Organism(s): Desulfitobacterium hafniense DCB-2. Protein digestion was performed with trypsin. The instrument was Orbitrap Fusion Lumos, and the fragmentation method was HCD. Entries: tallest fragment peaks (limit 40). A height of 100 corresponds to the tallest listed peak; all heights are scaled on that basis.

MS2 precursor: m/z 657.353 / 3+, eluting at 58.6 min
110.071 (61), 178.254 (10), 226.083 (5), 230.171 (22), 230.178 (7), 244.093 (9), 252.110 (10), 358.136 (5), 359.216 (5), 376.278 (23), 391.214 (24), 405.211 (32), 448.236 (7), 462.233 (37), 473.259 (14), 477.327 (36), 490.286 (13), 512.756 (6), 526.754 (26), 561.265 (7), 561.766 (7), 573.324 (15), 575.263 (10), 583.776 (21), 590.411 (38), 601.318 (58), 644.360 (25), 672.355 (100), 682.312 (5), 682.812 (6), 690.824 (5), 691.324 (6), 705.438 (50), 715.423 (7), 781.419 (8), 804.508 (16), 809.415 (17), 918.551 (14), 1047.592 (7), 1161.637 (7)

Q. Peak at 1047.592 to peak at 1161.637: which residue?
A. Delta = 114.045; match: asparagine (N) (residue mass 114.043).

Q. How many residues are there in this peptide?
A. Residue count: 13.

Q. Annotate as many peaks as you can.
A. 110.07 (imm. H); 226.08 (internal-NE-H2O); 230.17 (intact tag); 244.09 (internal-NE); 252.11 (internal-HN); 358.14 (internal-NEN); 359.22 (b1); 376.28 (y1); 405.21 (b5 2+); 462.23 (b6 2+); 473.26 (b2); 477.33 (y2); 526.75 (b7 2+); 573.32 (a3); 575.26 (b8-NH3 2+); 583.78 (b8 2+); 590.41 (y3); 601.32 (b3); 644.36 (a4); 672.36 (b4); 682.31 (b10-NH3 2+); 682.81 (b10-NH3 2+ isotope); 690.82 (b10 2+); 691.32 (b10 2+ isotope); 705.44 (y4); 781.42 (a5); 804.51 (y5); 809.42 (b5); 918.55 (y6); 1047.59 (y7); 1161.64 (y8)

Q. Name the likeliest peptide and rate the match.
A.
1) (tmt)-ENQAHNENVDLTK(tmt), high, 99%

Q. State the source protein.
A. Extracellular solute-binding protein family 5 (Dhaf_0331, B8G0X9), residues 132 to 144.

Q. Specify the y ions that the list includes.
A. y1, y2, y3, y4, y5, y6, y7 and y8.

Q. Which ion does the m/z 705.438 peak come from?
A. Ion: y4. m/z: 705.438. Corresponds to the last 4 residues (DLTK), charge 1+.

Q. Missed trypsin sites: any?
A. Zero.